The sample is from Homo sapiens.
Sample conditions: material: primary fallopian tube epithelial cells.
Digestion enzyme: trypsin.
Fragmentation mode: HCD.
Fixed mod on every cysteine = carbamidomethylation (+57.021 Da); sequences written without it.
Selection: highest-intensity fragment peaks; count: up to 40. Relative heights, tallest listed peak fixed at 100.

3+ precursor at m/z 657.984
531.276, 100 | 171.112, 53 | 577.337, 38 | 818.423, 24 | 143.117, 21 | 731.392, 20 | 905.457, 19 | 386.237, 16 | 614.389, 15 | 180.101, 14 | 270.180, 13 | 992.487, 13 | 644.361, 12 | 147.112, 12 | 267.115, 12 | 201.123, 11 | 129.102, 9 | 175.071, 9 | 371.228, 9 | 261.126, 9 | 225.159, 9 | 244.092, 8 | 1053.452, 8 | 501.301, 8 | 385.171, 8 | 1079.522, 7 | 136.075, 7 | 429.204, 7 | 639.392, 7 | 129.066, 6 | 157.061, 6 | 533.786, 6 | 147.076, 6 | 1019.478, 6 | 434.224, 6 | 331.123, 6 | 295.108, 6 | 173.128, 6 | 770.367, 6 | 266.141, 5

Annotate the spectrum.
147.112 y1, 434.224 y4, 531.276 y5, 266.141 y5++, 644.361 y6, 731.392 y7, 818.423 y8, 905.457 y9, 992.487 y10, 1079.522 y11, 171.112 b2, 270.180 b3, 371.228 b4, 129.102 y1-H2O, 143.117 a2, 147.076 int(SS-CO), 157.061 int(SS-H2O), 173.128 int(VT-CO), 175.071 int(SS), 201.123 int(VT), 385.171 int(PSAE)

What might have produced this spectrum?
- VAVTSSSSSSSSSSSIPSAEK, probability 0.99